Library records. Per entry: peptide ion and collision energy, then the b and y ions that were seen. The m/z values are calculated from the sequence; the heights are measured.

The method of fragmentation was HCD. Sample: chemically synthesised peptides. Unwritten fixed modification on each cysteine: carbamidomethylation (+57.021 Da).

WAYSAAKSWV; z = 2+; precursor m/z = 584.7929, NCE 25
> 118.086|24 y1
> 258.124|100 b2
> 421.187|22 b3
> 456.235|9 y8(2+)
> 508.219|6 b4
> 519.293|9 y4
> 526.253|8 b9(2+)
> 590.330|19 y5
> 661.367|19 y6
> 748.399|57 y7
> 865.420|11 b8
> 911.462|100 y8
> 982.499|37 y9

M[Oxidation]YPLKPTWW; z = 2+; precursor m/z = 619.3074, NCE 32
> 205.097|55 y1
> 311.106|34 b2
> 391.176|30 y2
> 408.159|6 b3
> 464.258|20 y7(2+)
> 492.224|3 y3
> 521.243|4 b4
> 589.277|100 y4
> 717.372|29 y5
> 830.456|11 y6
> 847.438|7 b7
> 927.509|91 y7
> 1033.518|13 b8
> 1090.572|4 y8

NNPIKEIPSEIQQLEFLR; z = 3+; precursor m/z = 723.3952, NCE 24
> 175.119|25 y1
> 229.093|48 b2
> 288.203|16 y2
> 326.146|4 b3
> 403.232|9 y6(2+)
> 405.229|3 b7(2+)
> 435.271|39 y3
> 439.230|6 b4
> 453.756|4 b8(2+)
> 467.261|26 y7(2+)
> 497.272|3 b9(2+)
> 523.803|16 y8(2+)
> 561.793|45 b10(2+)
> 564.314|73 y4
> 567.325|4 b5
> 588.325|3 y9(2+)
> 618.335|25 b11(2+)
> 677.398|82 y5
> 680.367|58 y11(2+)
> 682.364|18 b12(2+)
> 696.367|16 b6
> 746.394|36 b13(2+)
> 802.936|20 b14(2+)
> 805.457|100 y6
> 809.452|81 b7
> 865.478|5 y14(2+)
> 867.457|10 b15(2+)
> 922.020|3 y15(2+)
> 933.515|88 y7
> 940.991|6 b16(2+)
> 970.546|51 y16(2+)
> 993.536|5 b9
> 1046.599|18 y8
> 1122.579|58 b10
> 1235.663|26 b11
> 1262.674|5 y10
> 1359.727|9 y11
> 1363.722|8 b12

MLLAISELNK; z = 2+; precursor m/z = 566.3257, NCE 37
> 147.113|9 y1
> 245.132|100 b2
> 261.156|50 y2
> 358.216|29 b3
> 374.240|33 y3
> 429.253|7 b4
> 503.282|13 y4
> 590.314|53 y5
> 703.398|37 y6
> 774.436|49 y7
> 871.496|1 b8
> 887.520|37 y8
> 1000.604|6 y9

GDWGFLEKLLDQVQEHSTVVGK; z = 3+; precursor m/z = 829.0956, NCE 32
> 147.113|32 y1
> 173.056|5 b2
> 204.134|100 y2
> 303.203|51 y3
> 359.135|11 b3
> 364.208|14 y7(2+)
> 402.271|14 y4
> 416.156|44 b4
> 428.730|7 y8(2+)
> 492.759|8 y9(2+)
> 503.319|11 y5
> 542.293|10 y10(2+)
> 563.225|29 b5
> 580.311|5 b10(2+)
> 590.351|32 y6
> 606.323|20 y11(2+)
> 637.824|6 b11(2+)
> 663.836|8 y12(2+)
> 676.309|17 b6
> 701.854|5 b12(2+)
> 720.378|10 y13(2+)
> 727.410|49 y7
> 776.920|20 y14(2+)
> 805.352|13 b7
> 840.968|25 y15(2+)
> 856.452|32 y8
> 905.489|28 y16(2+)
> 948.468|13 b16(2+)
> 962.031|30 y17(2+)
> 984.511|49 y9
> 991.984|9 b17(2+)
> 1035.565|17 y18(2+)
> 1042.508|17 b18(2+)
> 1046.531|42 b9
> 1064.076|37 y19(2+)
> 1083.579|30 y10
> 1092.042|9 b19(2+)
> 1141.576|10 b20(2+)
> 1159.615|33 b10
> 1211.638|6 y11
> 1274.642|24 b11
> 1326.665|14 y12
> 1402.700|10 b12
> 1439.749|14 y13
> 1758.870|5 b15

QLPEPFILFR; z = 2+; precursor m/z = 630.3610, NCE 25
> 175.119|1 y1
> 242.150|30 b2
> 322.187|1 y2
> 339.203|1 b3
> 396.742|16 y6(2+)
> 435.271|6 y3
> 461.263|1 y7(2+)
> 468.245|1 b4
> 509.790|62 y8(2+)
> 548.355|3 y4
> 566.332|3 y9(2+)
> 695.424|1 y5
> 792.477|44 y6
> 825.451|1 b7
> 921.519|4 y7
> 1018.572|100 y8
> 1131.656|1 y9

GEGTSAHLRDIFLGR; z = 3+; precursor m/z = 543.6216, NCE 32
> 175.119|2 y1
> 187.071|14 b2
> 232.140|1 y2
> 244.093|2 b3
> 345.140|1 b4
> 345.224|2 y3
> 438.756|3 y7(2+)
> 492.293|4 y4
> 495.298|6 y8(2+)
> 512.744|1 b10(2+)
> 563.828|13 y9(2+)
> 569.286|1 b11(2+)
> 599.346|13 y10(2+)
> 605.377|5 y5
> 642.862|36 y11(2+)
> 693.386|13 y12(2+)
> 720.404|2 y6
> 721.897|100 y13(2+)

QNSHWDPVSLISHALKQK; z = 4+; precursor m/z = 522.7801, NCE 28
> 147.113|7 y1
> 242.154|1 y6(3+)
> 275.171|5 y2
> 346.554|1 y9(3+)
> 362.727|4 y6(2+)
> 375.564|2 y10(3+)
> 384.657|8 b6(2+)
> 403.266|4 y3
> 406.243|8 y7(2+)
> 433.183|5 b7(2+)
> 440.938|19 y12(3+)
> 462.785|16 y8(2+)
> 467.200|3 b4
> 516.350|5 y4
> 519.327|11 y9(2+)
> 541.307|1 y14(3+)
> 562.843|100 y10(2+)
> 586.993|1 y15(3+)
> 612.377|11 y11(2+)
> 616.004|5 y16(3+)
> 648.003|1 b17(3+)
> 654.018|8 y17(3+)
> 660.904|53 y12(2+)
> 718.417|8 y13(2+)
> 724.446|6 y6
> 768.306|8 b6
> 811.478|16 y7
> 865.359|2 b7
> 924.562|5 y8
> 1124.679|3 y10

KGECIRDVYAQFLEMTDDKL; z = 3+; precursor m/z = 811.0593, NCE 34
> 132.102|14 y1
> 186.124|8 b2
> 260.197|64 y2
> 315.166|9 b3
> 372.695|2 b6(2+)
> 375.224|44 y3
> 430.208|39 b7(2+)
> 479.742|21 b8(2+)
> 490.251|23 y4
> 556.271|2 y9(2+)
> 561.274|31 b9(2+)
> 588.281|11 b5
> 596.793|42 b10(2+)
> 660.822|100 b11(2+)
> 722.339|27 y6
> 734.356|63 b12(2+)
> 744.382|4 b6
> 790.898|27 b13(2+)
> 851.382|27 y7
> 855.419|29 b14(2+)
> 859.409|12 b7
> 920.940|4 b15(2+)
> 922.448|3 y15(2+)
> 958.477|11 b8
> 964.466|21 y8
> 1028.977|5 b17(2+)
> 1086.490|8 b18(2+)
> 1111.534|10 y9
> 1121.541|13 b9
> 1123.527|5 y18(2+)
> 1152.038|9 y19(2+)
> 1192.578|24 b10
> 1239.593|3 y10
> 1320.636|10 b11

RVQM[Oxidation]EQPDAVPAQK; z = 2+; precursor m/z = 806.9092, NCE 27
> 147.113|5 y1
> 275.171|6 y2
> 443.261|100 y4
> 536.248|7 b9(2+)
> 542.330|4 y5
> 585.782|4 b10(2+)
> 613.367|12 y6
> 660.313|2 b5
> 788.372|8 b6
> 825.446|6 y8
> 1000.452|14 b8
> 1071.489|8 b9
> 1170.557|84 b10
> 1338.647|4 b12
> 1466.706|2 b13

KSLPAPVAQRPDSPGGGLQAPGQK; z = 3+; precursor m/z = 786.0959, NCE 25
> 147.113|5 y1
> 216.134|10 b2
> 275.171|3 y2
> 329.218|55 b3
> 332.193|2 y3
> 426.271|2 b4
> 429.246|52 y4
> 497.308|13 b5
> 500.283|10 y5
> 505.275|2 y11(2+)
> 524.817|4 b10(2+)
> 548.791|1 y12(2+)
> 628.341|2 y6
> 630.857|31 b12(2+)
> 654.831|1 y14(2+)
> 674.373|4 b13(2+)
> 693.429|2 b7
> 732.881|2 y15(2+)
> 779.920|1 b16(2+)
> 796.911|2 y16(2+)
> 798.447|1 y8
> 808.431|2 b17(2+)
> 832.429|5 y17(2+)
> 864.973|2 b18(2+)
> 881.963|1 y18(2+)
> 912.490|1 y10
> 929.003|6 b19(2+)
> 930.490|30 y19(2+)
> 964.521|20 b20(2+)
> 966.008|9 y20(2+)
> 1009.543|3 y11
> 1013.047|1 b21(2+)
> 1014.535|100 y21(2+)
> 1041.558|2 b22(2+)
> 1071.077|9 y22(2+)
> 1096.575|12 y12
> 1105.587|4 b23(2+)
> 1114.593|24 y23(2+)
> 1308.654|2 y14